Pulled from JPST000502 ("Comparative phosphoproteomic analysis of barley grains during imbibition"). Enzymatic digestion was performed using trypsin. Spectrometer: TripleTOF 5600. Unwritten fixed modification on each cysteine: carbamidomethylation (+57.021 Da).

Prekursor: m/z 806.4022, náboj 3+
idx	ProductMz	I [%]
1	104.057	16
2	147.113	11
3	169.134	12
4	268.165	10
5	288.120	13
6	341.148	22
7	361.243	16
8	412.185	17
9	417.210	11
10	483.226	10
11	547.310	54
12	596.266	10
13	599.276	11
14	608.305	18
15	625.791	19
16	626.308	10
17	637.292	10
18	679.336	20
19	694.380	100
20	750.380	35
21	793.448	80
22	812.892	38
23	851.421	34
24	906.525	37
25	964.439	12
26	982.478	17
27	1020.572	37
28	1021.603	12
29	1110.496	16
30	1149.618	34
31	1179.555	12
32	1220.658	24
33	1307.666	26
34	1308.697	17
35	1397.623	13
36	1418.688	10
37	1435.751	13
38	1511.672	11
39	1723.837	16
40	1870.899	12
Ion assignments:
147.113 → y1 +K
361.243 → y3 +TI
547.310 → y5 +GE
694.380 → y6 +F
793.448 → y7 +V
906.525 → y8 +L
1020.572 → y9 +N
1149.618 → y10 +E
1220.658 → y11 +A
1307.666 → y12 +S
1435.751 → y13 +Q
268.165 → b3 +PVA
608.305 → b6 +PQD
679.336 → b7 +A
750.380 → b8 +A
851.421 → b9 +T
982.478 → b10 +M
1397.623 → b14
1511.672 → b15 +N
1723.837 → b17 +LV
1870.899 → b18 +F
1418.688 → y13-17
964.439 → b10-18
1179.555 → b12-18
169.134 → a2
288.120 → int SAE
341.148 → int PQD
412.185 → int APQD
Rank 1: PVAPQDAATMQSAENLVFGETIK 99%
Elemental formula: C105H169N27O36S | Monoisotopic mass: 2416.1944 Da | Precursor mass error: -4.0 ppm | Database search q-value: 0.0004 | Neutral mass: 2416.185 Da | Residues whose order the peaks leave open: P1-A3, P4-D6, G19-E20, T21-I22